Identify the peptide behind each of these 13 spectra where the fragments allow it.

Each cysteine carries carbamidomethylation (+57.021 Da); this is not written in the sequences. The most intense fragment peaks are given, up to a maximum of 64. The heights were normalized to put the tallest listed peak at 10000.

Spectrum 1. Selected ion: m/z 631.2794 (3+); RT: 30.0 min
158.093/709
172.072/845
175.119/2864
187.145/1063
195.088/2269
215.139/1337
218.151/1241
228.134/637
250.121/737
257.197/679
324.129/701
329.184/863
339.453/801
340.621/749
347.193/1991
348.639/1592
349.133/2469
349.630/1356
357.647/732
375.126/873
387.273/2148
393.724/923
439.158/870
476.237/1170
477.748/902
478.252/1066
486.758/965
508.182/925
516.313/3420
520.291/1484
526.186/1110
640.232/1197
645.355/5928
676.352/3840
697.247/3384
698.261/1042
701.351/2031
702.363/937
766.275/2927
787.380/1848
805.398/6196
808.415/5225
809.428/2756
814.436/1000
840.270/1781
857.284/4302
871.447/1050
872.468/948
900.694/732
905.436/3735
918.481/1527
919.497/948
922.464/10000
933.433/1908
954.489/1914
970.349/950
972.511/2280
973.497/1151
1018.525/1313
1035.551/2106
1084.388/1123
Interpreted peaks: 175.12 [y1] | 387.27 [y3] | 516.31 [y4] | 645.36 [y5] | 808.42 [y6] | 922.46 [y7] | 1035.55 [y8] | 195.09 [b2] | 324.13 [b3] | 439.16 [b4] | 526.19 [b5] | 640.23 [b6] | 697.25 [b7] | 349.13 [b7^2+] | 857.28 [b8] | 158.09 [y1-NH3] | 905.44 [y7-NH3] | 1018.53 [y8-NH3] | 508.18 [b5-H2O] | 340.62 [b7-NH3^2+] | 840.27 [b8-NH3] | 172.07 [internal NG] | 228.13 [internal IN]
Call: GHEDSNGCINYEELVR (confidence 99%)
Chemical formula: C77H118N24O30S; Error: -0.1 ppm; Cleavages seen: 13 of 15; Residues whose order the peaks leave open: G1-H2, L14-V15

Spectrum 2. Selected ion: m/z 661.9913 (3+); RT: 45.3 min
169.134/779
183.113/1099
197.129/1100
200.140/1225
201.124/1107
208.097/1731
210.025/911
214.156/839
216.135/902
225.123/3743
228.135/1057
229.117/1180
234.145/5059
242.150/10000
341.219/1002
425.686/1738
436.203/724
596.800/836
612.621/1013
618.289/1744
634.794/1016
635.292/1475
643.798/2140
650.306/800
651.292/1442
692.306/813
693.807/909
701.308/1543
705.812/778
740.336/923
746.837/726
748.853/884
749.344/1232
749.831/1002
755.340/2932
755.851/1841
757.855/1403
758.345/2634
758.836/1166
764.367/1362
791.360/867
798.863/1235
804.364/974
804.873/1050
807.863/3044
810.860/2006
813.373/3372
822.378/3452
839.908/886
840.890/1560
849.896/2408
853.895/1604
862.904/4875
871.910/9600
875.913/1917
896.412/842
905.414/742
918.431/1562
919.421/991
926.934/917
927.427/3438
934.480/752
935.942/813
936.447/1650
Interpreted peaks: 234.15 [y2] | 436.20 [y4] | 651.29 [y6] | 764.37 [y7] | 934.48 [y9] | 701.31 [y13^2+] | 757.86 [y14^2+] | 822.38 [y15^2+] | 871.91 [y16^2+] | 935.94 [y17^2+] | 242.15 [b2] | 341.22 [b3] | 216.14 [y2-H2O] | 692.31 [y13-H2O^2+] | 748.85 [y14-H2O^2+] | 749.34 [y14-NH3^2+] | 813.37 [y15-H2O^2+] | 862.90 [y16-H2O^2+] | 926.93 [y17-H2O^2+] | 927.43 [y17-NH3^2+] | 225.12 [b2-NH3] | 214.16 [a2] | 183.11 [internal VT-H2O] | 200.14 [internal QV-CO] | 201.12 [internal VT] | 228.14 [internal QV] | 229.12 [internal VE] | 936.45 [y17^2+ 13C]
Call: LQVELDNVTGLLSQSDSK + a calcium ion in place of two protons (+37.947 Da) (site open) (confidence 90%)

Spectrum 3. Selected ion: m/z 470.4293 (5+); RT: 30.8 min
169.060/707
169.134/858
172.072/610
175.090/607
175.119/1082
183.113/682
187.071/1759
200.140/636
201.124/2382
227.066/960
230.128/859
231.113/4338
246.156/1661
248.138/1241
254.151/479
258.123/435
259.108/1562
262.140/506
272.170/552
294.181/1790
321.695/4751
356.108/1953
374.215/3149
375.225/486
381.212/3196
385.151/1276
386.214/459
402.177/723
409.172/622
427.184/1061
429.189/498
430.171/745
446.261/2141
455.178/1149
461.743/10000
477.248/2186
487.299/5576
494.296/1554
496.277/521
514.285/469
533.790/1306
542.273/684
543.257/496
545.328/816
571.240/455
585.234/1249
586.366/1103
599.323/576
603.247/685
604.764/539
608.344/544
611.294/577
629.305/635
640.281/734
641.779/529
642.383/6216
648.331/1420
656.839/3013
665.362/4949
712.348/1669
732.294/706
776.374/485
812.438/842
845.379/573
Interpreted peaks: 175.12 [y1] | 272.17 [y2] | 386.21 [y3] | 477.25 [y8^2+] | 533.79 [y9^2+] | 585.23 [b11^2+] | 641.78 [b12^2+] | 227.07 [b4-NH3^2+]
Call: KSESEVEEAAAIIAQRPDNPR and a calcium ion in place of two protons (+37.947 Da), position not fixed by the fragments (confidence 30%); alternatively anything else (confidence 70%)

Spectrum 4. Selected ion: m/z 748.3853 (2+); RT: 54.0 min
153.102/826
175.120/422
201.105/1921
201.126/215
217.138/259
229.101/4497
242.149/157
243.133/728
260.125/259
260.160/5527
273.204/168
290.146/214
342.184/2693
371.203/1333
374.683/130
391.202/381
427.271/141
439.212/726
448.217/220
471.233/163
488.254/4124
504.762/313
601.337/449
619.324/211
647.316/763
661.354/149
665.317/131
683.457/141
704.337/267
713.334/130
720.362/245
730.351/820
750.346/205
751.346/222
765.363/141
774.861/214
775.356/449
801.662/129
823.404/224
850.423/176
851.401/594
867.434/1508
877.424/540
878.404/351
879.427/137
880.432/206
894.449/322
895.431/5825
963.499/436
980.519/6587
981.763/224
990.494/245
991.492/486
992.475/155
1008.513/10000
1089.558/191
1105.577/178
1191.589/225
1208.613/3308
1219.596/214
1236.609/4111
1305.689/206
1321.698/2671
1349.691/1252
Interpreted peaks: 260.16 [y2] | 391.20 [y3] | 488.25 [y4] | 601.34 [y5] | 371.20 [b3] | 647.32 [b5] | 374.68 [b6^2+] | 895.43 [b7] | 448.22 [b7^2+] | 1008.51 [b8] | 504.76 [b8^2+] | 1105.58 [b9] | 1236.61 [b10] | 1349.69 [b11] | 242.15 [y2-H2O] | 243.13 [y2-NH3] | 730.35 [b6-H2O] | 877.42 [b7-H2O] | 878.40 [b7-NH3] | 439.21 [b7-H2O^2+] | 991.49 [b8-NH3] | 619.32 [a5] | 867.43 [a7] | 980.52 [a8] | 1208.61 [a10] | 1321.70 [a11] | 201.11 [internal PM-CO] | 229.10 [internal PM] | 342.18 [internal LPM]
Call: RVDFETFLPMLQ (confidence 99%)
Chemical formula: C69H106N16O19S; Error: +1.3 ppm; Cleavages seen: 8 of 11; Residues whose order the peaks leave open: R1-D3, F4-E5

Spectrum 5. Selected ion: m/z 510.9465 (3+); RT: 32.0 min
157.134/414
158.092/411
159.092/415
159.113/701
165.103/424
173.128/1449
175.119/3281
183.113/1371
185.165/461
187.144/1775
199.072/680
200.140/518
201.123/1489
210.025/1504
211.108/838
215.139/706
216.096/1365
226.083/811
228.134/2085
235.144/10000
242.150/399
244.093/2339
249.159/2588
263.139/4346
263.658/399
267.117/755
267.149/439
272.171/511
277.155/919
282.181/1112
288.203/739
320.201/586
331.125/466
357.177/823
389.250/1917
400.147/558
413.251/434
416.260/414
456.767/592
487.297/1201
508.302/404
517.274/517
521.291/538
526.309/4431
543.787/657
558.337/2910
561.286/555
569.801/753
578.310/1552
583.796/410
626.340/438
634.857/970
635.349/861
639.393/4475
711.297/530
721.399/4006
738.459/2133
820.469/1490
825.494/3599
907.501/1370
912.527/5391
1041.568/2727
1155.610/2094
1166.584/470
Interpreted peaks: 175.12 [y1] | 288.20 [y2] | 389.25 [y3] | 526.31 [y4] | 263.66 [y4^2+] | 639.39 [y5] | 320.20 [y5^2+] | 738.46 [y6] | 825.49 [y7] | 413.25 [y7^2+] | 912.53 [y8] | 456.77 [y8^2+] | 1041.57 [y9] | 521.29 [y9^2+] | 1155.61 [y10] | 578.31 [y10^2+] | 634.86 [y11^2+] | 263.14 [b2] | 158.09 [y1-NH3] | 508.30 [y4-H2O] | 569.80 [y10-NH3^2+] | 626.34 [y11-NH3^2+] | 235.14 [a2] | 187.14 [internal TL-CO] | 200.14 [internal LN-CO] | 215.14 [internal TL] | 216.10 [internal NE-CO] | 226.08 [internal NE-H2O] | 228.13 [internal LN] | 244.09 [internal NE] | 249.16 [internal YL-CO] | 277.16 [internal YL] | 331.13 [internal NES] | 357.18 [internal LNE]
Call: VYLNESSVLHTLR (confidence 99%)
Chemical formula: C68H111N19O21; Error: -1.6 ppm; Cleavages seen: 11 of 12; Residues whose order the peaks leave open: V1-Y2

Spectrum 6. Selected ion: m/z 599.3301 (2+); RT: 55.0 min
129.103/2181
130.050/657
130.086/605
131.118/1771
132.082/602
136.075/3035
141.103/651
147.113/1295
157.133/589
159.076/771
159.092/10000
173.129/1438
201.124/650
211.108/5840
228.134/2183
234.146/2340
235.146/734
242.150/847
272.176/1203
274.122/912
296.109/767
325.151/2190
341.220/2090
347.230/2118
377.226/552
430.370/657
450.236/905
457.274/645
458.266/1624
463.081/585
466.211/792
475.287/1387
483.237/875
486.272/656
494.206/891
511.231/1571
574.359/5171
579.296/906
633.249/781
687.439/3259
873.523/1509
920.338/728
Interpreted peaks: 147.11 [y1] | 234.15 [y2] | 347.23 [y3] | 475.29 [y4] | 574.36 [y5] | 687.44 [y6] | 873.52 [y7] | 228.13 [b2] | 325.15 [b3] | 511.23 [b4] | 129.10 [y1-H2O] | 130.09 [y1-NH3] | 457.27 [y4-H2O] | 458.27 [y4-NH3] | 211.11 [b2-NH3] | 494.21 [b4-NH3] | 483.24 [a4] | 173.13 [internal LS-CO] | 201.12 [internal LS] | 242.15 [internal QL] | 341.22 [internal IVQ] | 159.09 [imm(W)]
Call: INN[Ammonia-loss]WIVQLSK (confidence 30%); alternatively IN[Ammonia-loss]NWIVQLSK (confidence 10%); alternatively anything else (confidence 60%)
The doubt is over which residue is modified.

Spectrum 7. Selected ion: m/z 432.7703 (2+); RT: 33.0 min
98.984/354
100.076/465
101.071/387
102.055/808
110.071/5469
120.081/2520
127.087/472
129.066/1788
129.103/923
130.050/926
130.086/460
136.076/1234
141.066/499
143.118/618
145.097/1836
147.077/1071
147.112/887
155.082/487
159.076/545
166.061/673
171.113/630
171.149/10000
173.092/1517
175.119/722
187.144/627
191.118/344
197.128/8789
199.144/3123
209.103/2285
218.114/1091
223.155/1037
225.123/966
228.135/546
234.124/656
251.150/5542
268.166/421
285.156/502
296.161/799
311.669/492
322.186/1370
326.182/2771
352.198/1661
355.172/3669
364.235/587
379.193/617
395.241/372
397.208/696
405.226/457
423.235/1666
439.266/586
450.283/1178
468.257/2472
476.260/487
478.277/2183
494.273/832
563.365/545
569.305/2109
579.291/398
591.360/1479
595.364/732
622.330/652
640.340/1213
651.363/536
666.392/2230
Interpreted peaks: 326.18 [y3] | 439.27 [y4] | 666.39 [y7] | 199.14 [b2] | 171.11 [y2-H2O] | 171.15 [a2] | 228.14 [internal VAG] | 364.24 [internal LHL] | 110.07 [imm(H)]
Call: VVAGVLHLG (confidence 70%); alternatively anything else (confidence 30%)

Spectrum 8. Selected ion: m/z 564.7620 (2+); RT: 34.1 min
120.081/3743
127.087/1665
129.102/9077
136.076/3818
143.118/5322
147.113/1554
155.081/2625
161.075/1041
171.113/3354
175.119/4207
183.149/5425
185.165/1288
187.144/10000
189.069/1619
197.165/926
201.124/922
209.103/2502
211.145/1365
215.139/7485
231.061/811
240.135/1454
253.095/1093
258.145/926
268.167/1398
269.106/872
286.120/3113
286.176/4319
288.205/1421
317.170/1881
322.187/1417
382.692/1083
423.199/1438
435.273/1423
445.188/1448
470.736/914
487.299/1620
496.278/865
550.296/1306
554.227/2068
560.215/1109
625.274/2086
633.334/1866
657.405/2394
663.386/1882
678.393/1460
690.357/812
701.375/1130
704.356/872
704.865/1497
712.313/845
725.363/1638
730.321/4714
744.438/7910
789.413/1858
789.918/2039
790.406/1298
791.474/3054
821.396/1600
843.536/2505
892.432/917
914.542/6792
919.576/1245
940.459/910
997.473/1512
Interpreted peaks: 445.19 [y4] | 560.22 [y5] | 730.32 [y7] | 940.46 [y9] | 470.74 [y9^2+] | 997.47 [y10] | 189.07 [b2] | 286.12 [b3] | 821.40 [b8] | 712.31 [y7-H2O] | 161.08 [a2]
Call: MGPLGLDHMAS (confidence 90%)
Chemical formula: C47H77N13O15S2; Error: -0.8 ppm; Cleavages seen: 7 of 10; Residues whose order the peaks leave open: G5-L6, M9-S11

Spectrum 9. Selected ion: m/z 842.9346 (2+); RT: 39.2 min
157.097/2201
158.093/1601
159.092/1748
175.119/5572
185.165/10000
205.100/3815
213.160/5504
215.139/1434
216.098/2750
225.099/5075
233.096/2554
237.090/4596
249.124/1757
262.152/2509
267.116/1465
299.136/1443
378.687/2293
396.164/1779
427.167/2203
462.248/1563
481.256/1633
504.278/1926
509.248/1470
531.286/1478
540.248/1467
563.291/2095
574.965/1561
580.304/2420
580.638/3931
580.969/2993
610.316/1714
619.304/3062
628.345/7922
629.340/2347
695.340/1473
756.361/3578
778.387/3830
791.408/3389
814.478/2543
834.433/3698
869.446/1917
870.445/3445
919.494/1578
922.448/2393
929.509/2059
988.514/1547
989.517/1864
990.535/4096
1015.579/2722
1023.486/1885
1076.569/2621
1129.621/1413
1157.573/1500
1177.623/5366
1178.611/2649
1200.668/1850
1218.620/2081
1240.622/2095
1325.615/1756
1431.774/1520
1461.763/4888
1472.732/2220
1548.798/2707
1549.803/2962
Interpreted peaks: 237.09 [y2] | 695.34 [y6] | 1472.73 [y14] | 213.16 [b2] | 919.49 [b9] | 990.54 [b10] | 1200.67 [b12] | 1431.77 [b14-NH3] | 185.17 [a2] | 834.43 [prec-NH3^2+]
Call: LVSQTGPVHAPIFTMS (confidence 45%); alternatively anything else (confidence 55%)

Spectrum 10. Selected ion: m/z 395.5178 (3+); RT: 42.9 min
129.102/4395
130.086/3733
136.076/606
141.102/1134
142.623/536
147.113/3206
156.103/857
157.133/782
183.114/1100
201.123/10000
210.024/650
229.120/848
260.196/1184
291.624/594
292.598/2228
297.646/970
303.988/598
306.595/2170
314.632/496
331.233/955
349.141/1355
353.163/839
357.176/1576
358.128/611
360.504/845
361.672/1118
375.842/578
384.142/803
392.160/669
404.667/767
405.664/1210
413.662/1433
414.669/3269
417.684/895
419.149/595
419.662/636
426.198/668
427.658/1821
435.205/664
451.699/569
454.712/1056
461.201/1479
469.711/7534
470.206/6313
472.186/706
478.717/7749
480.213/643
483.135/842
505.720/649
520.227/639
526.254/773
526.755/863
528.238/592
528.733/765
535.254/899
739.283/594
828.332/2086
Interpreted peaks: 147.11 [y1] | 260.20 [y2] | 331.23 [y3] | 435.21 [y7^2+] | 478.72 [y8^2+] | 535.25 [y9^2+] | 357.18 [y9^3+] | 229.12 [b2] | 483.14 [b4] | 129.10 [y1-H2O] | 130.09 [y1-NH3] | 426.20 [y7-H2O^2+] | 469.71 [y8-H2O^2+] | 470.21 [y8-NH3^2+] | 526.25 [y9-H2O^2+] | 526.76 [y9-NH3^2+] | 201.12 [a2]
Call: DLSEELEALK with a calcium ion in place of two protons (+37.947 Da); the site is not settled (confidence 90%)

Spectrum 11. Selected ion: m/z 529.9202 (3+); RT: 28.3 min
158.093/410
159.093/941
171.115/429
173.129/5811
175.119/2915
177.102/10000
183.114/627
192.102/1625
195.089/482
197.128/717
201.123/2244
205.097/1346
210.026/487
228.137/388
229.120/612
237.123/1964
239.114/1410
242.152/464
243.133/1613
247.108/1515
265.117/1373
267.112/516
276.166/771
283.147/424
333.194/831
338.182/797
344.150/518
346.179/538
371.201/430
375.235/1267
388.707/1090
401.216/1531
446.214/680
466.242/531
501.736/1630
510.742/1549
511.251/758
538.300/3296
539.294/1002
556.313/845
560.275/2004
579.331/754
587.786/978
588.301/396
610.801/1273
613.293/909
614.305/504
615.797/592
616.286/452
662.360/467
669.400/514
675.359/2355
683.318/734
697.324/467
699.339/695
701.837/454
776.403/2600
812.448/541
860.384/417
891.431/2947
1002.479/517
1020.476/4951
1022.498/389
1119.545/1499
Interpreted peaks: 175.12 [y1] | 276.17 [y2] | 375.24 [y3] | 538.30 [y4] | 675.36 [y5] | 338.18 [y5^2+] | 776.40 [y6] | 388.71 [y6^2+] | 891.43 [y7] | 446.21 [y7^2+] | 1020.48 [y8] | 510.74 [y8^2+] | 1119.55 [y9] | 560.28 [y9^2+] | 610.80 [y10^2+] | 205.10 [b2] | 697.32 [b6] | 158.09 [y1-NH3] | 501.74 [y8-H2O^2+] | 683.32 [y11-H2O^2+] | 177.10 [a2] | 173.13 [internal TV-CO] | 183.11 [internal TV-H2O] | 201.12 [internal TV] | 229.12 [internal VE] | 237.12 [internal YT-CO] | 239.11 [internal TH] | 247.11 [internal YT-H2O] | 265.12 [internal YT]
Call: GFYTVEDTHYVTR (confidence 99%)
Chemical formula: C72H102N18O23; Error: +1.4 ppm; Cleavages seen: 11 of 12; Residues whose order the peaks leave open: G1-F2

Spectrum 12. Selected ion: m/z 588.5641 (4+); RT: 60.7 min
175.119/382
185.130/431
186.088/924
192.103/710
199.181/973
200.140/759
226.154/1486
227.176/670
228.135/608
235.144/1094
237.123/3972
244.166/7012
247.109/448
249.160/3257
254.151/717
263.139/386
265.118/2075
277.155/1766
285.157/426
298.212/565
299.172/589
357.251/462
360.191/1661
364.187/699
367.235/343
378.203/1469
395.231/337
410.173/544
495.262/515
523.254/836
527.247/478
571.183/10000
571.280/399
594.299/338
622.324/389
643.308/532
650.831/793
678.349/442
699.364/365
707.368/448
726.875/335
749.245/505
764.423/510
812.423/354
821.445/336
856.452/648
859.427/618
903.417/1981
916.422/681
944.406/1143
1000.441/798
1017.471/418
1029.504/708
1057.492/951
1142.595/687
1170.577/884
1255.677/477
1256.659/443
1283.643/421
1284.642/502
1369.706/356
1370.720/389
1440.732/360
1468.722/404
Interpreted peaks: 244.17 [y2] | 357.25 [y3] | 643.31 [y5] | 903.42 [y7] | 1017.47 [y8] | 594.30 [y10^2+] | 650.83 [y11^2+] | 707.37 [y12^2+] | 856.45 [y15^2+] | 277.16 [b2] | 378.20 [b3] | 226.15 [y2-H2O] | 1000.44 [y8-NH3] | 1283.64 [y11-NH3] | 812.42 [y14-NH3^2+] | 360.19 [b3-H2O] | 523.25 [b4-H2O] | 622.32 [b5-H2O] | 249.16 [a2] | 285.16 [internal VAN] | 298.21 [internal LIA] | 299.17 [internal ANI] | 364.19 [internal TYV] | 527.25 [internal YTYV] | 1284.64 [y11-NH3 13C]
Call: IYTYVANILIAVNPYFDIPK and an aluminium ion in place of three protons (+23.958 Da), position not fixed by the fragments (confidence 90%)

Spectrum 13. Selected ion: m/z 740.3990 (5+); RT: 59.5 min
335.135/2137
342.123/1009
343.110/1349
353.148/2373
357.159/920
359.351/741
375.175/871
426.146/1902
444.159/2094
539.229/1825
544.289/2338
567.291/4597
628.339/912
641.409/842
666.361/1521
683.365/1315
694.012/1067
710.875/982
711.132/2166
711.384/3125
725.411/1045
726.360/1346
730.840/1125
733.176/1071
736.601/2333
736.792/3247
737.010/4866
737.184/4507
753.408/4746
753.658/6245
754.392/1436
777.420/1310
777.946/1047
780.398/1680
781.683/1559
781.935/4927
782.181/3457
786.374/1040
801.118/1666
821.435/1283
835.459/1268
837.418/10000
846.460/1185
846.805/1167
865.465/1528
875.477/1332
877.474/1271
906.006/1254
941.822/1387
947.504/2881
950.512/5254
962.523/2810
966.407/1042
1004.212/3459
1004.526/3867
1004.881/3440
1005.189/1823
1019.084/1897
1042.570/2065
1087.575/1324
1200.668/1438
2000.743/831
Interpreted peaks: 567.29 [y5] | 666.36 [y6] | 780.40 [y7] | 837.42 [y8] | 950.51 [y9] | 1087.58 [y10] | 544.29 [y10^2+] | 1200.67 [y11] | 777.95 [y15^2+] | 846.46 [y23^3+] | 875.48 [y24^3+] | 947.50 [y26^3+] | 1004.21 [y28^3+] | 342.12 [b3-H2O] | 343.11 [b3-NH3] | 444.16 [b4-NH3] | 726.36 [b7-H2O] | 736.60 [prec-H2O^5+] | 736.79 [prec-NH3^5+] | 357.16 [internal CTL-H2O] | 375.18 [internal CTL]
Call: QACTLLGISESHQMGIFRILAGILHLGNVGFTSR picked at isotope +1 (confidence 90%)
Chemical formula: C163H266N48O46S2; Cleavages seen: 12 of 33; Residues whose order the peaks leave open: Q1-L6, G7-I8, S9-E10, H12-I19, L20-I23, G30-R34

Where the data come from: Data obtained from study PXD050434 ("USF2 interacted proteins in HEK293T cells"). Biological source: Homo sapiens. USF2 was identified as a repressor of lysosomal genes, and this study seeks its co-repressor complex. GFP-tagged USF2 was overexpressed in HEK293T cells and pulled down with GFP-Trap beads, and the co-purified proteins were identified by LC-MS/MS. Proteins were cut into peptides with trypsin. MS2 spectra: HCD, acquired on Orbitrap Exploris 240.